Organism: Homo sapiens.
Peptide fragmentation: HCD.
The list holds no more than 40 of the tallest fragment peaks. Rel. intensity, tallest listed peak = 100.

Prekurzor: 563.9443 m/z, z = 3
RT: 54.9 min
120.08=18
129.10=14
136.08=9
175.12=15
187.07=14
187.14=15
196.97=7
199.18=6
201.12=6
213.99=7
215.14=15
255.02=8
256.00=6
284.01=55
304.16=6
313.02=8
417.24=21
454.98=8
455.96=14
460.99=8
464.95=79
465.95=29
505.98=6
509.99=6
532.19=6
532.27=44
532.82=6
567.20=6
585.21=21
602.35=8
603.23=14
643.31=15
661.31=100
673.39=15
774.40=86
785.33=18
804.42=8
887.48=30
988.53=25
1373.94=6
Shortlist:
#1 ESGEEAVTLLEDLER, medium, 70%
#2 ESGEEAVTILEDLER, very low, 25%
I/L variants: identical fragment masses.
Neutral mass: 1688.811 Da
Identified fragments for the leading candidate:
175.12,y1
187.07,int(GE)
187.14,int(TL-CO)
201.12,int(VT)
215.14,int(TL)
304.16,y2
417.24,y3
532.19,b5
532.27,y4
585.21,b6-H2O
603.23,b6
643.31,y5-H2O
661.31,y5
774.40,y6
785.33,b8-H2O
887.48,y7
988.53,y8